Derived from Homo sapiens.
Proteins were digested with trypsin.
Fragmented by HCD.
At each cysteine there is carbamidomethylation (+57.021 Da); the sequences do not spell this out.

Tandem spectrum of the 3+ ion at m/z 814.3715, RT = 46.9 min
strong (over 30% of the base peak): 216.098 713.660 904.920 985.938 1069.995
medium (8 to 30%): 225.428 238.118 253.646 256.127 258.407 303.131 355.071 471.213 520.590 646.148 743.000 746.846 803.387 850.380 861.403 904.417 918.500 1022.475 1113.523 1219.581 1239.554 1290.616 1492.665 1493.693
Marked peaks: 216.098 = b2, 303.131 = b3, 471.213 = b5, 713.660 = y21³⁺, 746.846 = y15²⁺, 803.387 = y16²⁺, 904.417 = y18²⁺, 904.920 = y18²⁺+i, 918.500 = y9, 985.938 = y19²⁺, 1069.995 = y21²⁺, 1113.523 = y22²⁺, 1219.581 = y12, 1290.616 = y13, 1492.665 = y15
Possible sequences: {"TNSPAYSDISDAGEDGEGKVDSVK": 0.90}
Mods: none
Calculated monoisotopic mass: 2440.0878 Da
Share of listed intensity explained: 71%
From protein: Zinc finger protein 609 (ZNF609, O15014)
Position in protein: 840-863
Neutral mass: 2440.093 Da